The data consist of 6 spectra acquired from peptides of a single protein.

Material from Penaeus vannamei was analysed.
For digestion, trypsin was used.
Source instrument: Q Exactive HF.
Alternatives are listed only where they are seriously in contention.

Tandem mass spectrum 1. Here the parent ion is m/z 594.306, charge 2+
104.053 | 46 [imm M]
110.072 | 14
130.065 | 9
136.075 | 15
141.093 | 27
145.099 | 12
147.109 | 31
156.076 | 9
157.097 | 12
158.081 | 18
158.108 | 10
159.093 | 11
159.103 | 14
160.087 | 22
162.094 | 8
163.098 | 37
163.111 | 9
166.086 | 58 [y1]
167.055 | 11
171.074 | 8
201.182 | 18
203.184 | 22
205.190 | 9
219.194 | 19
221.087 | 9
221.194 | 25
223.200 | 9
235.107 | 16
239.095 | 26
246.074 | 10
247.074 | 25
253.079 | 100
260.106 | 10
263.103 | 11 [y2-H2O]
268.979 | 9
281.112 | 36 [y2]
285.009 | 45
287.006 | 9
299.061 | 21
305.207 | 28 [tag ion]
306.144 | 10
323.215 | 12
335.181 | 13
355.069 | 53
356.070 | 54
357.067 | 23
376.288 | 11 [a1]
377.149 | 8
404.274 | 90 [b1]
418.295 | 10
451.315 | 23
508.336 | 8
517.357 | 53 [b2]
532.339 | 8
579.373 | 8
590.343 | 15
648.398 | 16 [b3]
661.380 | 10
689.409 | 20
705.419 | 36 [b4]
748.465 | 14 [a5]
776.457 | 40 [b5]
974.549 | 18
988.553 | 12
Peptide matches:
- (+304.21)-VLMGAMDF (prob. 0.99)

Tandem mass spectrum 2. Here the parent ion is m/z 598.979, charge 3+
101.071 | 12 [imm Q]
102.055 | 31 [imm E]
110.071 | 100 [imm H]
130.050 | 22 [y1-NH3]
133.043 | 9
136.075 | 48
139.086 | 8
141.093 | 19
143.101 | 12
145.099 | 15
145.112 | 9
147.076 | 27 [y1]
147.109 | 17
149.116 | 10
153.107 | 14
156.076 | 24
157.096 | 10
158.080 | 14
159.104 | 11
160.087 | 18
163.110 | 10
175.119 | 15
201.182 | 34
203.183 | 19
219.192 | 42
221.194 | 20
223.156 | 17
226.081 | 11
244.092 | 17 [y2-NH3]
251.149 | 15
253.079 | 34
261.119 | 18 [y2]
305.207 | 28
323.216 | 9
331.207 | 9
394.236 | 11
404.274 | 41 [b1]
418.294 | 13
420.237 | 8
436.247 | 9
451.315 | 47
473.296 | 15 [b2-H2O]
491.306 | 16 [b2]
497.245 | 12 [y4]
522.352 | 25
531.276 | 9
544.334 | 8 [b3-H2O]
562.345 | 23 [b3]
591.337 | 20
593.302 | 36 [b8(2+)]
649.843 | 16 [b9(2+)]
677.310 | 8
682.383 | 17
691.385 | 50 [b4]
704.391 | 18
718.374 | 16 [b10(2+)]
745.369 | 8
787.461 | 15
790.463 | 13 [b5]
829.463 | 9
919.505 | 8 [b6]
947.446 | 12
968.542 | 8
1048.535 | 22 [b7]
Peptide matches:
- (+304.21)-VSAEVEEHLHVNQ (prob. 0.99)

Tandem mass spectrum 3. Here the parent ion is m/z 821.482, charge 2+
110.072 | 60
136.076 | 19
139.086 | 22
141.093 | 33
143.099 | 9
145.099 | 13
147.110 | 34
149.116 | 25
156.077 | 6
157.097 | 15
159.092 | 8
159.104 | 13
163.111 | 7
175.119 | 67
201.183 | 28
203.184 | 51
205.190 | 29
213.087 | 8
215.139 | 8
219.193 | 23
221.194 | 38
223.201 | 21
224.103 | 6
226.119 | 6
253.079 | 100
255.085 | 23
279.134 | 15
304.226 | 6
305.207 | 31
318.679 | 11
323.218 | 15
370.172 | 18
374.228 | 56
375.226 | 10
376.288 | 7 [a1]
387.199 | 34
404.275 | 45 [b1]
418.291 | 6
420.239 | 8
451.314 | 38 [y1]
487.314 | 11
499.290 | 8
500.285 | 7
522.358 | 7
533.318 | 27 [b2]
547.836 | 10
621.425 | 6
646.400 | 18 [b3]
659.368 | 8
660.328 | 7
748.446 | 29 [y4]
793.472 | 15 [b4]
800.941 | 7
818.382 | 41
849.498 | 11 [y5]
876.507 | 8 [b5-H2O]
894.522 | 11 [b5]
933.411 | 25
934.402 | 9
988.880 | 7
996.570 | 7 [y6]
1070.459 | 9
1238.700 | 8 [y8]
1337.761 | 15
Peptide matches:
- (+304.21)-VELFTPAEK(+304.21) (prob. 0.99)

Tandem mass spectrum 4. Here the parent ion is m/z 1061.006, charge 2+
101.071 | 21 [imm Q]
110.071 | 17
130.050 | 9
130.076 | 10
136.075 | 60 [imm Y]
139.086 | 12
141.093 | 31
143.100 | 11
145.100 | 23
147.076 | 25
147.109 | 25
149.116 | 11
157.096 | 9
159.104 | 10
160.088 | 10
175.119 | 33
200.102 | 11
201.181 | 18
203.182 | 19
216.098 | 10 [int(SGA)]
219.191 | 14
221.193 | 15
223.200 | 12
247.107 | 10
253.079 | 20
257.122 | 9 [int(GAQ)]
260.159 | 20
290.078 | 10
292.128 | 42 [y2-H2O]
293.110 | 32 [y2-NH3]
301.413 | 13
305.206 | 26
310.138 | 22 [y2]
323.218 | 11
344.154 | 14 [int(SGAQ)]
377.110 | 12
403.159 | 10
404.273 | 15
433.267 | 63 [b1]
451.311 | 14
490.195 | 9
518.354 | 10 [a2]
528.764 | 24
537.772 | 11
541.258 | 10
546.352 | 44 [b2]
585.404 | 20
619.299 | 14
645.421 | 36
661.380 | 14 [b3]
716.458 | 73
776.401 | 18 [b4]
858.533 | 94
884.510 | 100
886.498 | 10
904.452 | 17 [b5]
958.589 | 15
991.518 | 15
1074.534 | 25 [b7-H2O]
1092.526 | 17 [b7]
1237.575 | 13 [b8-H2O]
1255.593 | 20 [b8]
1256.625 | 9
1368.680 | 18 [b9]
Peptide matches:
- (+304.21)-QIDDQSTYLLDSGAQY (prob. 0.90)

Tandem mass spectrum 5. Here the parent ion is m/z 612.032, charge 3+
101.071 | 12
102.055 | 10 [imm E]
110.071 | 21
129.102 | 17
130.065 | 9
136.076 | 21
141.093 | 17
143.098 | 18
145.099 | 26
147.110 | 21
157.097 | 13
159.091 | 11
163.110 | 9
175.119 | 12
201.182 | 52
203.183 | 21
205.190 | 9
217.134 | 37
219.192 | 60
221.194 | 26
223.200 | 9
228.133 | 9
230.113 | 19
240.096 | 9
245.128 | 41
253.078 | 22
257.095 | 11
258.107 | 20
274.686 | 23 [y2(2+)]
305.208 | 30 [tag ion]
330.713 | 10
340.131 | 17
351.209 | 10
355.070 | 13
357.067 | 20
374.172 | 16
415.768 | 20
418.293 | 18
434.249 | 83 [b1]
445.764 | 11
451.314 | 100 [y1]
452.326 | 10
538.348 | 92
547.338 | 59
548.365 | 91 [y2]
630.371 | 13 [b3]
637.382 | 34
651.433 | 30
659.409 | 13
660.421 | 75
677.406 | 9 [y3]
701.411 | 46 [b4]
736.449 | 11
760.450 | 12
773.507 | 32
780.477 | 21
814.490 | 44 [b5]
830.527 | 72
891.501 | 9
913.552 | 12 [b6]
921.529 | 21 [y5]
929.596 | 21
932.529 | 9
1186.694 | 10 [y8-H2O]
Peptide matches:
- (+304.21)-EPVALVPFEPK(+304.21) (prob. 0.99)

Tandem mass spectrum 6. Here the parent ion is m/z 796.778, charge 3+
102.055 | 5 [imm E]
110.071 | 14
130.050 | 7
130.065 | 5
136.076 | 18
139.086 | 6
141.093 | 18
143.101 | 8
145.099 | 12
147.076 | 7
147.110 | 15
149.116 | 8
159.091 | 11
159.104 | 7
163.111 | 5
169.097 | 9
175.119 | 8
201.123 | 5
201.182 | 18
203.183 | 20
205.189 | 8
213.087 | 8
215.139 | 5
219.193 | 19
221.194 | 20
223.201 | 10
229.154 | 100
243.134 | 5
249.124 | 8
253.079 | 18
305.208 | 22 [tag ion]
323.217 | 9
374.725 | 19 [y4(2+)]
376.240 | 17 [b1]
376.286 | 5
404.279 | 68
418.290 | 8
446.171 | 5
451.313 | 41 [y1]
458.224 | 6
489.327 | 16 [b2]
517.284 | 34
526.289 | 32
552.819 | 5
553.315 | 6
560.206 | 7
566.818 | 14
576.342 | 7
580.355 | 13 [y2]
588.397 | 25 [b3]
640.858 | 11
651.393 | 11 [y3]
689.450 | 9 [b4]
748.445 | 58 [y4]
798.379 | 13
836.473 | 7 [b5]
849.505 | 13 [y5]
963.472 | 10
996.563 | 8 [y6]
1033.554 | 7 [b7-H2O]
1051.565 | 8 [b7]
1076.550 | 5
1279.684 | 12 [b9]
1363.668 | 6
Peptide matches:
- (+304.21)-ALVTM(+15.99)NTVELFTPAEK(+304.21) (prob. 0.99)

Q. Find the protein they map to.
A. Xaa-Pro aminopeptidase 2 (C7M84_012074, A0A423UA16).

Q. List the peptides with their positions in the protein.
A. ALVTMNTVELFTPAEK (154-169), VELFTPAEK (161-169), VSAEVEEHLHVNQ (170-182), QIDDQSTYLLDSGAQY (336-351), VLMGAMDF (378-385), EPVALVPFEPK (481-491).

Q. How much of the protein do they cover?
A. They cover 12% of the protein, 64 of its 542 residues.